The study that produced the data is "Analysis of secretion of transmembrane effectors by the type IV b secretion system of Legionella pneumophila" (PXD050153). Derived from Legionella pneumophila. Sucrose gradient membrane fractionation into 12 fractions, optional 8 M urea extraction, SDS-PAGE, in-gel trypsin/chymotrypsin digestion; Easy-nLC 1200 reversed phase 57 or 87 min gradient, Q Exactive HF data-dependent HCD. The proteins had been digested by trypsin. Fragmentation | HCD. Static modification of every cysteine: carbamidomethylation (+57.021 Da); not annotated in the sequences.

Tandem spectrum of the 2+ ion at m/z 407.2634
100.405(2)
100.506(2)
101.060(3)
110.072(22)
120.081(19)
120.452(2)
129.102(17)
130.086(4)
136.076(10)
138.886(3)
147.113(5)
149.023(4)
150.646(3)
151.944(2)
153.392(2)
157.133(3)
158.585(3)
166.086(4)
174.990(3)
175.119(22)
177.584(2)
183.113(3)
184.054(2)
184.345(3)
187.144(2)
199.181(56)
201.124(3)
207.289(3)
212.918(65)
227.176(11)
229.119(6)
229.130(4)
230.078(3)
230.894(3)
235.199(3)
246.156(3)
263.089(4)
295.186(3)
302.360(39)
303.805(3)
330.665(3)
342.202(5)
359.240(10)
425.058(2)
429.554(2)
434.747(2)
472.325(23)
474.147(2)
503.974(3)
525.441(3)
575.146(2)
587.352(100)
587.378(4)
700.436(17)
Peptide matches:
- LLDIIAR (prob. 99%)
Theoretical neutral mass: 812.5120 Da
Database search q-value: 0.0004
Neutral mass: 812.512 Da
Assignments: [(587.352, "y5"), (199.181, "a2"), (472.325, "y4"), (175.119, "y1"), (700.436, "y6"), (227.176, "b2"), (359.240, "y3"), (229.119, "LD internal"), (342.202, "b3"), (229.130, "y2-NH3"), (201.124, "LD-CO internal"), (246.156, "y2")]